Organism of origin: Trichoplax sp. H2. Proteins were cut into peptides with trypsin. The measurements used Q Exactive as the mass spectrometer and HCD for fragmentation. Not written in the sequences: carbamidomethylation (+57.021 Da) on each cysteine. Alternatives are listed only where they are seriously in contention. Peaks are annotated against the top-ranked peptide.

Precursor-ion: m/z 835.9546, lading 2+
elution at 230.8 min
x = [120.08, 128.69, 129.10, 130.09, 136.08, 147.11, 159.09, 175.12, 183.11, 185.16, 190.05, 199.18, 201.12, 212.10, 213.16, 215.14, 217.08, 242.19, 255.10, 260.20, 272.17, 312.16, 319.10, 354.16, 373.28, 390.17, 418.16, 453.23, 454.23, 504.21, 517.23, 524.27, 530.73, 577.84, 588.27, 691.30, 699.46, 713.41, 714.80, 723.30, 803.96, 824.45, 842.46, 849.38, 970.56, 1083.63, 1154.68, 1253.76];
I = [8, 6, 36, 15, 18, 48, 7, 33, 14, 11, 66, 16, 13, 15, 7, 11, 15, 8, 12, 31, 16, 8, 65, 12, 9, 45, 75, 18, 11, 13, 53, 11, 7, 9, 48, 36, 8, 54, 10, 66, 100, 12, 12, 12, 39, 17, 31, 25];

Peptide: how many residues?
Number of residues: 14.

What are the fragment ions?
147.11 (y1); 260.20 (y2); 373.28 (y3); 713.41 (y6); 842.46 (y7); 970.56 (y8); 1083.63 (y9); 1154.68 (y10); 577.84 (y10++); 190.05 (b1); 319.10 (b2); 418.16 (b3); 517.23 (b4); 588.27 (b5); 129.10 (y1-H2O); 130.09 (y1-NH3); 242.19 (y2-H2O); 824.45 (y7-H2O); 255.10 (b2-CH4SO); 354.16 (b3-CH4SO); 453.23 (b4-CH4SO); 524.27 (b5-CH4SO); 390.17 (a3); 803.96 (precursor-CH4SO++)

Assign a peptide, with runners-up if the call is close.
[+42.0106]-M[+15.9949]EVVAIKEPQDIIK
P(correct): 99%

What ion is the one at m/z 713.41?
Ion y6 is the peak at m/z 713.41: the last 6 residues (PQDIIK), charge 1+.